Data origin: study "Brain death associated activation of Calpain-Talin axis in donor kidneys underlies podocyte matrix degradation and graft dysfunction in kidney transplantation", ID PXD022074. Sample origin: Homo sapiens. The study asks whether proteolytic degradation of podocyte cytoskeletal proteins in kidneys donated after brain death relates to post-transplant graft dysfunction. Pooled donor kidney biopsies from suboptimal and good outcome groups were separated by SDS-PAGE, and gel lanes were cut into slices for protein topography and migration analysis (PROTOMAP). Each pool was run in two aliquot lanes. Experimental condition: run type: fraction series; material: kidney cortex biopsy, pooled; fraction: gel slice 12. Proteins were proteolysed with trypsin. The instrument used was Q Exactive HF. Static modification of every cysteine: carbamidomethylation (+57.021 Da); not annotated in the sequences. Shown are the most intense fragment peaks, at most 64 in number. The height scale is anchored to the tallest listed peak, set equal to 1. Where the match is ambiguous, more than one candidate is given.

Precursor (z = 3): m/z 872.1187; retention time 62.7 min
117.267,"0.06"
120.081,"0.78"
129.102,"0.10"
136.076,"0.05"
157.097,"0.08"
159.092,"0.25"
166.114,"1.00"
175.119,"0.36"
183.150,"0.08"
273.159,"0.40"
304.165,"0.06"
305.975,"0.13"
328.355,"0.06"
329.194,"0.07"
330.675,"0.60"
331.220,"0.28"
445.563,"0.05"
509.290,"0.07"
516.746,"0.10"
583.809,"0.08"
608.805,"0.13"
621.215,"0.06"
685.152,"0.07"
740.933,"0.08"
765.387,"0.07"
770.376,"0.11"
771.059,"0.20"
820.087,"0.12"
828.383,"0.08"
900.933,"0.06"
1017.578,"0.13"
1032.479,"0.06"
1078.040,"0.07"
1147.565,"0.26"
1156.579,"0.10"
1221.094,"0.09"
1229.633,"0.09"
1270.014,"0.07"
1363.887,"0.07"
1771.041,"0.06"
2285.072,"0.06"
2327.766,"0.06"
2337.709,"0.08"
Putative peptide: GVFPLLYREPPEAIWADDVDRR (very likely)
Modifications: none; Chemical formula: C120H180N32O34; Precursor error: +0.1 ppm; Explained intensity: 67%; Source protein: Pyruvate kinase PKLR (PKLR, P30613); Residues: 511-532; Precursor neutral mass: 2613.334 Da; Order not shown by the fragments: G1-V2, P4-E9, P10-E12, A13-I14, W15-D17, V19-D20
Peak identities: F immonium 120.081 | a(2) 129.102 | Y immonium 136.076 | b(2) 157.097 | W immonium 159.092 | y(2)++ 166.114 | y(1) 175.119 | y(4)++ 273.159 | b(3) 304.165 | y(5)++ 330.675 | y(2) 331.220 | y(8)++ 516.746 | y(10)++ 608.805 | y(13)++ 770.376 | y(20)+++ 820.087 | y(8) 1032.479 | y(20)++ 1229.633